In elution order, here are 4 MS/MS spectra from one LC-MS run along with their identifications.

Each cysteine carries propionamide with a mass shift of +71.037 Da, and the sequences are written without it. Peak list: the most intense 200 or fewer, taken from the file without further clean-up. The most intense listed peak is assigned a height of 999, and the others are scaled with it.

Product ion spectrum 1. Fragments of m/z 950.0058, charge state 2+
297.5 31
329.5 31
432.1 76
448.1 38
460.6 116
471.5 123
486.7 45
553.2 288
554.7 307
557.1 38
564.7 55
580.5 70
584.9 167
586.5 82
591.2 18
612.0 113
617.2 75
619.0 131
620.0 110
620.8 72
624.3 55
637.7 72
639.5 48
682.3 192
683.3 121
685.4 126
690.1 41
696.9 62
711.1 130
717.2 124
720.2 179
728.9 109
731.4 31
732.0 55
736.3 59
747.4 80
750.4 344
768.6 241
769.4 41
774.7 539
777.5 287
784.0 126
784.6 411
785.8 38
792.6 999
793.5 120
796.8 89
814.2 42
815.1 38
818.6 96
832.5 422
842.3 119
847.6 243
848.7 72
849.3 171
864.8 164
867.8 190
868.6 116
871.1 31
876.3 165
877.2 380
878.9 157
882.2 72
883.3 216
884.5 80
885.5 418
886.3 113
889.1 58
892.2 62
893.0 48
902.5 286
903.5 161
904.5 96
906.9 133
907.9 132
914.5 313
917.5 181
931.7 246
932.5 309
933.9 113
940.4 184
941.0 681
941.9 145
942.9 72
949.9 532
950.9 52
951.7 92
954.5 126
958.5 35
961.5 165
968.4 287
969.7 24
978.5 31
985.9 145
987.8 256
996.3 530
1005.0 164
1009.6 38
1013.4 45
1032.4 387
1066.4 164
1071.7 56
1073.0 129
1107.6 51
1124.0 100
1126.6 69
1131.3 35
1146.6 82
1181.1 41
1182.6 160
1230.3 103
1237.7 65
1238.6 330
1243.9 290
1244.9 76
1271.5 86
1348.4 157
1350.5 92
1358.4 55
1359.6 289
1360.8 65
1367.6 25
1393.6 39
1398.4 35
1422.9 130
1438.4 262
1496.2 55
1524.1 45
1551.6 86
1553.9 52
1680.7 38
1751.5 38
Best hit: ANEPKDLVEKGQEIEAK selected as M+1
Probability: 98%
Lower-ranked matches: none
Fragment annotation:
- y14^2, 792.6
- y7, 774.7
- b9, 996.3
- y8-NH3, 885.5
- b7-H2O, 750.4
- y11, 1243.9
- y8, 902.5
- b7, 768.6
- precursor-H2O^2, 940.4
- y8 13C, 903.5
- y6, 717.2
- b14, 1551.6
- y11 13C, 1244.9
- b10-NH3, 1107.6
- y9-H2O, 1013.4
- b15, 1680.7
- b9-H2O, 978.5

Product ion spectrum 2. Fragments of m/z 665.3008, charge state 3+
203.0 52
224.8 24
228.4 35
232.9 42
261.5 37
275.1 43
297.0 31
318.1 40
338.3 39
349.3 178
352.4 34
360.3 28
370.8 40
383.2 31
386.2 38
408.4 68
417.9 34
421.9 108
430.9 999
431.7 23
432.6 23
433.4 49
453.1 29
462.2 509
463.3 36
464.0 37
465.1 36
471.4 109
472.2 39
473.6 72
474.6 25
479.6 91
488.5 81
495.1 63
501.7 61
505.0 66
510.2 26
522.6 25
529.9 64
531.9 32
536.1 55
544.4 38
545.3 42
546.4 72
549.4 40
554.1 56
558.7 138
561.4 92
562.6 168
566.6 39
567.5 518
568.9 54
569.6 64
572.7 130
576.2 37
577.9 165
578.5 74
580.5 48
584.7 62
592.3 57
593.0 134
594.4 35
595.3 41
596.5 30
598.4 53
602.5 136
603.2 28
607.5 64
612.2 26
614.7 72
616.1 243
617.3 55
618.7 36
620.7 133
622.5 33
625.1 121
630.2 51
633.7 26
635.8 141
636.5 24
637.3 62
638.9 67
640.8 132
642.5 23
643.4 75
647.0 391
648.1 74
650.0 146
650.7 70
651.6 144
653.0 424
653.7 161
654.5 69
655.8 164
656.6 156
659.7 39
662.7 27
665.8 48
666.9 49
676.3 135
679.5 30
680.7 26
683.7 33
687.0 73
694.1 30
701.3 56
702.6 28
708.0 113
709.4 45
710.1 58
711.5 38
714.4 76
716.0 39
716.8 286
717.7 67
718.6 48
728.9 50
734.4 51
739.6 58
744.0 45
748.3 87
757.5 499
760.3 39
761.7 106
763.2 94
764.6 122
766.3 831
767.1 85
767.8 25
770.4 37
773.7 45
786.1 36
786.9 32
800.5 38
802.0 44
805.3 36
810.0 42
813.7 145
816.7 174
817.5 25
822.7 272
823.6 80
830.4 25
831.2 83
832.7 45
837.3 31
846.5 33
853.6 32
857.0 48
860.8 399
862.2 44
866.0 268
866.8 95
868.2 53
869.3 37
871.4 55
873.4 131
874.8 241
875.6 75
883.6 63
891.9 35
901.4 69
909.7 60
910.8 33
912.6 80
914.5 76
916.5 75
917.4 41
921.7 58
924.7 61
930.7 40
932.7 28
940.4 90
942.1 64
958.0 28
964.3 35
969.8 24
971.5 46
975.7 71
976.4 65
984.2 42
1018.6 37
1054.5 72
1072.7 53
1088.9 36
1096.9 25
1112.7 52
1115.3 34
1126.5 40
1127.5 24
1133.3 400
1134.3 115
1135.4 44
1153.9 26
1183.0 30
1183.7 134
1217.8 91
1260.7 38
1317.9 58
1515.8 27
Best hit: KDNLTEDSDDPSDVLCR selected as M+1
Probability: 99%
Lower-ranked matches: none
Fragment annotation:
- y7^2, 430.9
- b14^2, 766.3
- b10^2, 567.5
- y3, 462.2
- b14-H2O^2, 757.5
- b10, 1133.3
- y7, 860.8
- y11^2, 647.0
- b13^2, 716.8
- b11^2, 616.1
- y2, 349.3
- y5, 676.3
- b10 13C, 1134.3
- b13-H2O^2, 708.0
- b4, 471.4
- y4, 561.4
- y8^2, 488.5
- y8, 975.7
- b4 13C, 472.2
- b9, 1018.6
- y3 13C, 463.3

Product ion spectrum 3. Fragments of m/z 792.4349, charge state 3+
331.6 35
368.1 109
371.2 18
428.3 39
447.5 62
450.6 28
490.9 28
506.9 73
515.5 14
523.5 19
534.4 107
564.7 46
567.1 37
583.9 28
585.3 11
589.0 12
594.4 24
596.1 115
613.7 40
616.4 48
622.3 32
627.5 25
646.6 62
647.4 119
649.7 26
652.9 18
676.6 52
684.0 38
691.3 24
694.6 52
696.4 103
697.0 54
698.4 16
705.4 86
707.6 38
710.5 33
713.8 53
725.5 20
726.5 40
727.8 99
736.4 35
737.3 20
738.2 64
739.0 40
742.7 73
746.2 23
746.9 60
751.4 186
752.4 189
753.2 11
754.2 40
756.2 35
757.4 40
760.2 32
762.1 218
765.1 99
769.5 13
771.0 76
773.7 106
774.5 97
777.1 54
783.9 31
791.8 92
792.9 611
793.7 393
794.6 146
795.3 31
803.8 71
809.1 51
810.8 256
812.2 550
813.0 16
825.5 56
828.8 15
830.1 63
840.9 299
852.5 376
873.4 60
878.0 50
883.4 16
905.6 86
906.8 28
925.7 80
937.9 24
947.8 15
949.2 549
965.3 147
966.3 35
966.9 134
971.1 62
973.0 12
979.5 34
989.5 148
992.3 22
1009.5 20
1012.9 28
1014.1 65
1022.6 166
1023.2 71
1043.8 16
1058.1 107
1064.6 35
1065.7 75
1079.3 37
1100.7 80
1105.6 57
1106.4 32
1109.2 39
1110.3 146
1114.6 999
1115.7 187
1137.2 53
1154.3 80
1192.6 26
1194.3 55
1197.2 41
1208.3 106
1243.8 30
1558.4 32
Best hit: LRDQDGVVAIVGSVLTGESM(ox)AIK selected as M+1
Probability: 99%
Lower-ranked matches: none
Fragment annotation:
- b22^2, 1114.6
- b16^2, 812.2
- b19^2, 949.2
- y8, 852.5
- b17^2, 840.9
- b15^2, 762.1
- y7, 751.4
- b20^2, 1022.6
- y9, 965.3
- b3-NH3, 368.1
- b21^2, 1058.1
- b10^2, 534.4
- b14-H2O^2, 696.4
- b14^2, 705.4
- b18^2, 905.6
- y9 13C, 966.3
- y10, 1064.6
- b11^2, 583.9
- b8, 883.4

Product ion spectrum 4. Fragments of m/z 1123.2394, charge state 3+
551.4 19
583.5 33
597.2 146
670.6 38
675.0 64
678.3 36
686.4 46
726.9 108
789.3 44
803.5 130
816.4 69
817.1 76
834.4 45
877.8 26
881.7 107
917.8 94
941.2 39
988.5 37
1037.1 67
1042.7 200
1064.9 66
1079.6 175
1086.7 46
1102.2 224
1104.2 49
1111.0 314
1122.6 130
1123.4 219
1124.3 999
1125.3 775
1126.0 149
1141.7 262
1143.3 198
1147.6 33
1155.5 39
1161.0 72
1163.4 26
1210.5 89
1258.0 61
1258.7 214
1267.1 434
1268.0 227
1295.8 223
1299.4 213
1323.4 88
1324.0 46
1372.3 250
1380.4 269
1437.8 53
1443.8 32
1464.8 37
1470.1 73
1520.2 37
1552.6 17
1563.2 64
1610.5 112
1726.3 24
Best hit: ELSYNNINDTNGALEILKEYTDEPTIVAVK selected as M+1
Probability: 85%
Lower-ranked matches: none
Fragment annotation:
- y23^2, 1267.1
- y25^2, 1380.4
- y20^2, 1102.2
- y14^2, 803.5
- y29-H2O^2 or b29^2, 1610.5
- b16^2, 881.7
- y22^2, 1210.5
- y28^2, 1563.2
- y26^2, 1437.8
- y24^2, 1324.0
- b7, 834.4
- y18^3, 678.3
- b10-NH3, 1147.6

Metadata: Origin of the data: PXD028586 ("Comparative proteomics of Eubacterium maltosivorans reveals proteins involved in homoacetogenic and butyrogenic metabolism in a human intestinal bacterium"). The sample material stems from Eubacterium maltosivorans. Cells harvested at late exponential phase; in-stage-tip preparation with DTT reduction, acrylamide alkylation, on-tip trypsin digestion on C18 membranes; nanoLC-MS/MS on an LTQ-Orbitrap XL. Experimental condition: material: cells; time: late exponential phase. For digestion, trypsin was used. Ions fragmented via CID. The fragment scans are low resolution (about ±0.5 m/z).